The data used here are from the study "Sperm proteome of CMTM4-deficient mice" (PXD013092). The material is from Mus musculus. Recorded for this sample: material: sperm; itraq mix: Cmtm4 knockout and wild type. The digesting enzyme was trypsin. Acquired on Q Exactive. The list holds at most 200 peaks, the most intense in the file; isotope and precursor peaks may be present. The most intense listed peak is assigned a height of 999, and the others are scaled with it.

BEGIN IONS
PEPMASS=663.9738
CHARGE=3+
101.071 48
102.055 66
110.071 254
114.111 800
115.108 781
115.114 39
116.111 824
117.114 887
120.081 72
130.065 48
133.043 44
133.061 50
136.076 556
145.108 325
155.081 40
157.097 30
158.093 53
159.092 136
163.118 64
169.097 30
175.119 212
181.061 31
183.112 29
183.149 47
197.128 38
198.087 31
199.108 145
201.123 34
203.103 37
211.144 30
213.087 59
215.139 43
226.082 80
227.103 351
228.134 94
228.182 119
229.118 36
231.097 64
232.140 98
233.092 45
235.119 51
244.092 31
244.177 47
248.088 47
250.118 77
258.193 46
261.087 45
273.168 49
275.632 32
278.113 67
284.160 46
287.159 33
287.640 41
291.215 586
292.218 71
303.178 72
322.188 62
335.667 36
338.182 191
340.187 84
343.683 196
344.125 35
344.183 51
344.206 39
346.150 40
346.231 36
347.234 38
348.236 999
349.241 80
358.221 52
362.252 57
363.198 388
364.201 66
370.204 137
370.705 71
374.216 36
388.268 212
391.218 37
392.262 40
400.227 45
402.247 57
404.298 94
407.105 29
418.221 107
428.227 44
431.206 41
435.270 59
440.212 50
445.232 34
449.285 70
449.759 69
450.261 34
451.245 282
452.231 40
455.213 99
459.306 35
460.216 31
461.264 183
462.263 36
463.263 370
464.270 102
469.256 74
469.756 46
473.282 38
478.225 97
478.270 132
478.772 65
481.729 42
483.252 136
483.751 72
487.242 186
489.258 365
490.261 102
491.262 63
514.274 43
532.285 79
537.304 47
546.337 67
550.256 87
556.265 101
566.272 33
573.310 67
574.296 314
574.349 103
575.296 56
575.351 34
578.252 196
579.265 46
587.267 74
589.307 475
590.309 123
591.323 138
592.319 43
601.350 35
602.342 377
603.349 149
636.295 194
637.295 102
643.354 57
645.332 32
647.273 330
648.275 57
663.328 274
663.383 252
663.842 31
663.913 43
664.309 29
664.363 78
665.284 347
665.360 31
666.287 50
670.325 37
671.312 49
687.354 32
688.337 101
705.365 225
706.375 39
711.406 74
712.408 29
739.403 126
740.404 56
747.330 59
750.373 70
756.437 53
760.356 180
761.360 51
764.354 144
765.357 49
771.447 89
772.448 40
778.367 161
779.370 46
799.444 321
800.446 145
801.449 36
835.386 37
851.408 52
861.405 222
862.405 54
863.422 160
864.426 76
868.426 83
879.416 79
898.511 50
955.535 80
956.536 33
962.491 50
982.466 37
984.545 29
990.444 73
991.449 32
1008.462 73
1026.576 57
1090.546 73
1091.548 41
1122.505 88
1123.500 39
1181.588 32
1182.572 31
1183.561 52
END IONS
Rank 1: [iTRAQ4plex]-SWC[Carbamidomethyl]SLTENYNQDGK[iTRAQ4plex] (confidence 90%)
Mods: an iTRAQ 4-plex tag on the N-terminus, carbamidomethylation on C3 and an iTRAQ 4-plex tag on K14; Monoisotopic mass: 1988.9142 Da; Error: -7.3 ppm; Share of listed intensity explained: 44%; Backbone bonds with an ion: 12 of 13; Protein: Binder of sperm protein homolog 2 (Bsph2, Q0Q236); Position in protein: 109-122; Taxon: Mus musculus; Precursor neutral mass: 1988.900 Da; Order not shown by the fragments: S4-L5
Annotated peaks: y(1) = 291.215, y(2) = 348.236, y(3) = 463.263, y(4) = 591.323, y(5) = 705.365, y(6) = 868.426, y(7) = 982.466, y(8) 2+ = 556.265, b(1) = 232.140, b(2) = 418.221, b(3) = 578.252, b(5) = 778.367, b(6) = 879.416, b(7) = 1008.462, b(8) = 1122.505, y(4)-H2O = 573.310, y(4)-NH3 = 574.296, y(4)-H2O 2+ = 287.159, y(5)-H2O = 687.354, y(5)-NH3 = 688.337, y(6)-NH3 = 851.408, b(4)-H2O = 647.273, b(5)-H2O = 760.356, b(6)-H2O = 861.405, b(7)-H2O = 990.444, a(3) = 550.256, a(5) = 750.373, internal-LTE = 344.183, imm(Q) = 101.071, imm(E) = 102.055, imm(C(cam)) = 133.043, imm(Y) = 136.076, imm(W) = 159.092, cleaved tag = 145.108, reporter ion = 114.111, reporter ion = 115.108, reporter ion = 115.114, reporter ion = 116.111, reporter ion = 117.114, y(1) M+1 = 292.218, y(2) M+1 = 349.241, y(3) M+1 = 464.270, y(4)-NH3 M+1 = 575.296, b(4)-H2O M+1 = 648.275, b(5)-H2O M+1 = 761.360, b(5) M+1 = 779.370, b(6)-H2O M+1 = 862.405, b(7)-H2O M+1 = 991.449, b(8) M+1 = 1123.500